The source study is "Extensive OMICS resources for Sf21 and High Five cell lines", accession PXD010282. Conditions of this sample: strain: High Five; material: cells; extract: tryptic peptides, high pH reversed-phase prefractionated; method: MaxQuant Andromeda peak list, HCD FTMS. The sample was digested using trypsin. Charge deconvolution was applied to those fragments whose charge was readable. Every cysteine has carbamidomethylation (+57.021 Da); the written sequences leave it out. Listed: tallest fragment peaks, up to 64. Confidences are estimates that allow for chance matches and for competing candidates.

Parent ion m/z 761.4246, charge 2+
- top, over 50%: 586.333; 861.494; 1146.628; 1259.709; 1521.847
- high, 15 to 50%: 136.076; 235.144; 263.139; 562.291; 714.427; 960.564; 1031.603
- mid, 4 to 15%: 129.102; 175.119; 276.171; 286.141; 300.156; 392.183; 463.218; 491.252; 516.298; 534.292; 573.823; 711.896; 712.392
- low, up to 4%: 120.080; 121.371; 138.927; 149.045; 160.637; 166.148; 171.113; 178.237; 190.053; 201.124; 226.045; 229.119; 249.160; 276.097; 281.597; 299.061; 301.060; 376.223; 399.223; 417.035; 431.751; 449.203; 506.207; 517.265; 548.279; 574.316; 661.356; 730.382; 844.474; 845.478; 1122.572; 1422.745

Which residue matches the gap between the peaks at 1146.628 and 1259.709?
Gap of 113.081 observed, consistent with residue mass 113.084 for leucine or isoleucine (L/I).

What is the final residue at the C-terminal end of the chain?
Residue: arginine (R).

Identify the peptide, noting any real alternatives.
1. VYLDAVFKPNLSR (99%)

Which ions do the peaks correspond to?
- imm F, 120.08
- imm Y, 136.08
- internal AV, 171.11
- y1, 175.12
- internal LS, 201.12
- internal LD, 229.12
- a2, 235.14
- b2, 263.14
- internal FK, 276.17
- internal DAV, 286.14
- internal LDA, 300.16
- b3, 376.22
- internal YLD, 392.18
- internal LDAV, 399.22
- internal YLDA, 463.22
- b4, 491.25
- y9++, 516.30
- a5, 534.29
- b5, 562.29
- y10++, 573.82
- b10++, 574.32
- y5, 586.33
- b6, 661.36
- y12++, 711.90
- y12++ M+1, 712.39
- y6, 714.43
- y7-NH3, 844.47
- y7-NH3 M+1, 845.48
- y7, 861.49
- y8, 960.56
- y9, 1031.60
- y10, 1146.63
- y11, 1259.71
- precursor, 1521.85

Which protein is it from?
Presequence protease, mitochondrial (SFRICE_041661, A0A2H1W6R8, Spodoptera frugiperda), residues 159 to 171; it is shared, with other genes numbering 3.

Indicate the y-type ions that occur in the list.
y1, y5, y6, y7, y8, y9, y10, y11 and y12.